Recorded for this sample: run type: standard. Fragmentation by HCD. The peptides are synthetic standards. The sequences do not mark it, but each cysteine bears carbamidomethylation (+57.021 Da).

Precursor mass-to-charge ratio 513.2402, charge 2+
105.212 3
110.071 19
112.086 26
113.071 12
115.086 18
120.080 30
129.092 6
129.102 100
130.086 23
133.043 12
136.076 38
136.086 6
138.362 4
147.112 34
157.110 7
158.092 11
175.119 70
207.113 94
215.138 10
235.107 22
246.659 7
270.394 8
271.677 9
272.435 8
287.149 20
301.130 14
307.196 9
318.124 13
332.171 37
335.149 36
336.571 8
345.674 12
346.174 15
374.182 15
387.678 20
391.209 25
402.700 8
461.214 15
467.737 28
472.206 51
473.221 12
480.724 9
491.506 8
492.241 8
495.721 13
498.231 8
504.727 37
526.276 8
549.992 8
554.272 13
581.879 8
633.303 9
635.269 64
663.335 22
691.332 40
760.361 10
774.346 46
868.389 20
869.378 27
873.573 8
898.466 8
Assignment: SFRYHCR
Match confidence: 95%
Elemental formula: C44H64N16O11S | Calculated monoisotopic mass: 1024.4661 Da | Mass error: -0.3 ppm | Matched intensity: 59% | Precursor neutral mass: 1024.466 Da
Interpreted peaks: 110.07 (immonium H), 112.09 (immonium R-NH3), 120.08 (immonium F), 133.04 (immonium C(cam)), 136.08 (immonium Y), 157.11 (y1-H2O), 158.09 (y1-NH3), 175.12 (y1), 207.11 (a2), 235.11 (b2), 301.13 (internal YH), 318.12 (y2-NH3), 335.15 (y2), 346.17 (b5^2), 374.18 (b3-NH3), 387.68 (y5-NH3^2), 391.21 (b3), 461.21 (y6-NH3^2), 472.21 (y3), 504.73 (prec-NH3^2), 526.28 (a4), 554.27 (b4), 635.27 (y4), 663.34 (a5), 691.33 (b5), 774.35 (y5-NH3)